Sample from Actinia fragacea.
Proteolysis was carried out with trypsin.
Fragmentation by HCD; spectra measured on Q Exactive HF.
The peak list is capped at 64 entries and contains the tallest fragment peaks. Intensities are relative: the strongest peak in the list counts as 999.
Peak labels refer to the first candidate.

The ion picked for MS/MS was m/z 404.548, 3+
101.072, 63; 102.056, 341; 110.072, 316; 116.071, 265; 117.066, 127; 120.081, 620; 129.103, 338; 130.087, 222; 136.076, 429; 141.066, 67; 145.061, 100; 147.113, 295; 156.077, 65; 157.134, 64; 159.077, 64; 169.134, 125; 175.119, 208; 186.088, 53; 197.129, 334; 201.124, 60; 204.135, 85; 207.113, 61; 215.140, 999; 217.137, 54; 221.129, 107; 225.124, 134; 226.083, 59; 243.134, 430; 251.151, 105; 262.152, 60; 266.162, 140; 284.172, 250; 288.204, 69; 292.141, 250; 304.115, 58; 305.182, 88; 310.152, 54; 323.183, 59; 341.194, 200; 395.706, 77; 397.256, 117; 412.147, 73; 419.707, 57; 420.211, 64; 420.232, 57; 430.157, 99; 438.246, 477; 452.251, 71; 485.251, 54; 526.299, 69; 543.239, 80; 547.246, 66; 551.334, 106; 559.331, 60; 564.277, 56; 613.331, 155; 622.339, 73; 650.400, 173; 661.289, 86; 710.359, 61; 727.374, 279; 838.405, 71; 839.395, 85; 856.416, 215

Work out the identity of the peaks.
102.056 [immonium E], 110.072 [immonium H], 129.103 [y(1)-H2O], 130.087 [y(1)-NH3], 147.113 [y(1)], 215.140 [a(2)], 225.124 [b(2)-H2O], 243.134 [b(2)], 266.162 [y(2)-H2O], 284.172 [y(2)], 397.256 [y(3)], 419.707 [y(7)-H2O(2+)], 485.251 [y(8)(2+)], 526.299 [y(4)], 613.331 [y(5)], 727.374 [y(6)], 838.405 [y(7)-H2O], 839.395 [y(7)-NH3], 856.416 [y(7)]

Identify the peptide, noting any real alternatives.
IELENSELHK
Match confidence: 0.99

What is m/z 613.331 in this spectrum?
The ion y(5) gives the peak at m/z 613.331; it corresponds to the last 5 residues (SELHK), charge 1+.

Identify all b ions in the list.
b2.